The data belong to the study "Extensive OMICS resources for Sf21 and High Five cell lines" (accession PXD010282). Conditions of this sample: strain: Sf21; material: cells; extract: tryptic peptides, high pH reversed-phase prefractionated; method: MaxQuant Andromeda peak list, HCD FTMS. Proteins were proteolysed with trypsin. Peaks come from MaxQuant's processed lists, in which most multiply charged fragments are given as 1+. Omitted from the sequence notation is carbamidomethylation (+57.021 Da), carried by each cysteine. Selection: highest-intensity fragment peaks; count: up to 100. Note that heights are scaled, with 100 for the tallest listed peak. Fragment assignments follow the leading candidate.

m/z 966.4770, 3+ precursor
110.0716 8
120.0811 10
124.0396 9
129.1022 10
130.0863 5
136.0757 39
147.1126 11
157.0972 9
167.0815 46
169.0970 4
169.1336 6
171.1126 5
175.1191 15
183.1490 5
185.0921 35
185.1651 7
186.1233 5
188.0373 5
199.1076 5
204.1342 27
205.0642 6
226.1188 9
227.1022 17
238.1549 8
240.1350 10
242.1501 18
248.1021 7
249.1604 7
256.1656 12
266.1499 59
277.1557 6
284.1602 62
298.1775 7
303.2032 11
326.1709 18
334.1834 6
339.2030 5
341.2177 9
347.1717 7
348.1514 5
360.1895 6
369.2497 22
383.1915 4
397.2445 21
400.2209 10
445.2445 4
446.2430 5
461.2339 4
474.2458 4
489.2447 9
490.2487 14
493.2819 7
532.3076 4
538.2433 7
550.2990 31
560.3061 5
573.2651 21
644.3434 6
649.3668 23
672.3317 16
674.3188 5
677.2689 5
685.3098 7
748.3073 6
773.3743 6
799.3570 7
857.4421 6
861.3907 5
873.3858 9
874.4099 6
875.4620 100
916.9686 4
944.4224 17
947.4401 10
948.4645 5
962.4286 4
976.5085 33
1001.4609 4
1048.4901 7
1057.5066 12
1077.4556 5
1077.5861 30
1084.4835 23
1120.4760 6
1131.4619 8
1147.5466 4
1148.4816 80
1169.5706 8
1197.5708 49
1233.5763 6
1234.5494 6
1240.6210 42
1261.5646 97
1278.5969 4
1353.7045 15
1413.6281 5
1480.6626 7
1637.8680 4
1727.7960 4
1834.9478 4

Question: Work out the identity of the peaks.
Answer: y1 +K 147.1126, y2 +G 204.1342, y3 +V 303.2032, y4 +W(kyn) 493.2819, y5 +G 550.2990, y6 +V 649.3668, y8 +PE 875.4620, y9 +T 976.5085, y11 +YT 1240.6210, y12 +I 1353.7045, b2 +GM(ox) 205.0642, b5 +PVH 538.2433, b6 +F 685.3098, b7 +N 799.3570, b9 +YD 1077.4556, b10 +A 1148.4816, b11 +I 1261.5646, y1-H2O 129.1022, y1-NH3 130.0863, y2-H2O 186.1233, b5-CH4SO 474.2458, b10-CH4SO 1084.4835, b10-NH3 1131.4619, b11-CH4SO 1197.5708, a11 1233.5763, int. VG 157.0972, int. PS-H2O 167.0815, int. TP-CO 171.1126, int. PS 185.0921, int. TP 199.1076, int. PE 227.1022, int. GW(kyn) 248.1021, int. IY-CO 249.1604, int. PSV-H2O 266.1499, int. IY 277.1557, int. PSV 284.1602, int. IPS 298.1775, int. PEV 326.1709, int. VGW(kyn) 347.1717, int. PEVG 383.1915, int. IPSV 397.2445, int. VGW(kyn)V 446.2430, int. PSVIY 560.3061, int. PEVGW(kyn) 573.2651, int. PEVGW(kyn)V 672.3317, immonium H 110.0716, immonium F 120.0811, immonium Y 136.0757

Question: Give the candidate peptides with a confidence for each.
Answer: GM(ox)PVHFNYDAIPSVIYTTPEVGW(kyn)VGK (90%)

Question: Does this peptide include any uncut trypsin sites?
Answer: No site was missed.

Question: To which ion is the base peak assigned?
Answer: You are looking at y8 at m/z 875.4620, which corresponds to the last 8 residues (PEVGWVGK), charge 1+.